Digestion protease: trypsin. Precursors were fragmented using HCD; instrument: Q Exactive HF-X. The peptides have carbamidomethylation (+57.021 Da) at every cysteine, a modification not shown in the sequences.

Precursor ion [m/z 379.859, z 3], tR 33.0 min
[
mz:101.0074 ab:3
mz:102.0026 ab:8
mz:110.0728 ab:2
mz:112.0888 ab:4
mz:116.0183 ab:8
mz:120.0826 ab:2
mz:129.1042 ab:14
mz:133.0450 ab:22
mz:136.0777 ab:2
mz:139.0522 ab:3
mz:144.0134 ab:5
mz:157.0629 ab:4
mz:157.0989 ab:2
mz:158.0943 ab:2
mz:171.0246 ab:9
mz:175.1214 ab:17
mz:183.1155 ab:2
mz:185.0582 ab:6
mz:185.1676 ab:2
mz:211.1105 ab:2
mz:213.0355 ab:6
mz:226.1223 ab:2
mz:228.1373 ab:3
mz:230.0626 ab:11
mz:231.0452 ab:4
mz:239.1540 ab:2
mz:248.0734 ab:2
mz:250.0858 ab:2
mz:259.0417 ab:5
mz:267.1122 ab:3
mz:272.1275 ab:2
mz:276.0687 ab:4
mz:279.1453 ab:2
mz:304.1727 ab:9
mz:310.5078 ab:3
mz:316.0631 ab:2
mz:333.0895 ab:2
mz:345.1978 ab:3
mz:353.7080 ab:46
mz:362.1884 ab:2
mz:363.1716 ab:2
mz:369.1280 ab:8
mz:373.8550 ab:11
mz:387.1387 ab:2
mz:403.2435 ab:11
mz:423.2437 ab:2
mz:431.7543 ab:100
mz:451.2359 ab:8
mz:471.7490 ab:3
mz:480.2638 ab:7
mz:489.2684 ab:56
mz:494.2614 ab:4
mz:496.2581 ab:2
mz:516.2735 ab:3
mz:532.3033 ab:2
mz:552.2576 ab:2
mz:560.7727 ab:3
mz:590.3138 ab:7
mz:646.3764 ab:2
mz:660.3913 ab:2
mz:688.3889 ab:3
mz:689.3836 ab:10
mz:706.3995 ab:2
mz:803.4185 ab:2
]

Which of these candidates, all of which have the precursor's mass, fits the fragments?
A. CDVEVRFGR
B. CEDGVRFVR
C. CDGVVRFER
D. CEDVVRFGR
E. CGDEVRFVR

Candidate C: CDGVVRFER.

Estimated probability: 99%
Annotated peaks: 175.1214 (y1); 451.2359 (y3); 226.1223 (y3++); 304.1727 (y4++); 353.7080 (y5++); 403.2435 (y6++); 431.7543 (y7++); 489.2684 (y8++); 276.0687 (b2); 333.0895 (b3); 158.0943 (y1-NH3); 590.3138 (y4-NH3); 689.3836 (y5-NH3); 345.1978 (y5-NH3++); 423.2437 (y7-NH3++); 480.2638 (y8-H2O++); 133.0450 (a1); 248.0734 (a2); 373.8550 (prec-H2O+++); 129.1042 (GV-CO internal); 157.0989 (GV internal); 272.1275 (DGV internal); 112.0888 (imm. R-NH3); 120.0826 (imm. F)